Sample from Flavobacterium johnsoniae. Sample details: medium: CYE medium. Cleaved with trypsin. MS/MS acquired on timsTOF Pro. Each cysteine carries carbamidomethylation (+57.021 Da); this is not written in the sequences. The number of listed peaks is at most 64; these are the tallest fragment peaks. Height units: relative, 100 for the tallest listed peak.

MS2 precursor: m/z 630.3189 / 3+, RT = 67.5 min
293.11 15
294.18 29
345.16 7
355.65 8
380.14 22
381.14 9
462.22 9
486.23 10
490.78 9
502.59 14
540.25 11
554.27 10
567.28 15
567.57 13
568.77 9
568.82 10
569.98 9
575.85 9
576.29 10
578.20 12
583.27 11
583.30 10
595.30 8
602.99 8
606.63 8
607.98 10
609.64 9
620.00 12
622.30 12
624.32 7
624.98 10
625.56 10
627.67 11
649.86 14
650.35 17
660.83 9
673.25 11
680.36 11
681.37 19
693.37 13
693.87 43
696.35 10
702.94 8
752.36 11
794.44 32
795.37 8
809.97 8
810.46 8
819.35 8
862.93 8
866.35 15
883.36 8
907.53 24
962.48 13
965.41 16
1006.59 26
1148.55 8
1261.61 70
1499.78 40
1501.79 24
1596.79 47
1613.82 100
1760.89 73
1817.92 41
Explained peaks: 794.44 y_6, 907.53 y_7 +L, 1006.59 y_8 +V, 649.86 y_10(2+) +YE, 693.37 y_11(2+) +S, 1499.78 y_12 +N, 1613.82 y_13 +N, 1760.89 y_14 +F, 1817.92 y_15 +G, 883.36 b_8, 1596.79 y_13-17, 965.41 b_9-17, 862.93 b_15-18(2+), 624.32 p-18(3+), 293.11 int YE, 380.14 int SYE, 650.35 y_10(2+) M+1
Sequence: AGFNNSYEVLNELYKK
Match confidence: 0.99
Mods: none
Calculated mass: 1887.9367 Da
Precursor mass error: -1.0 ppm
Bond coverage: 9 of 15
Source protein: Uncharacterized protein (SAMN05444388_103265, A0A1M5L0B6)
Measured neutral mass: 1887.935 Da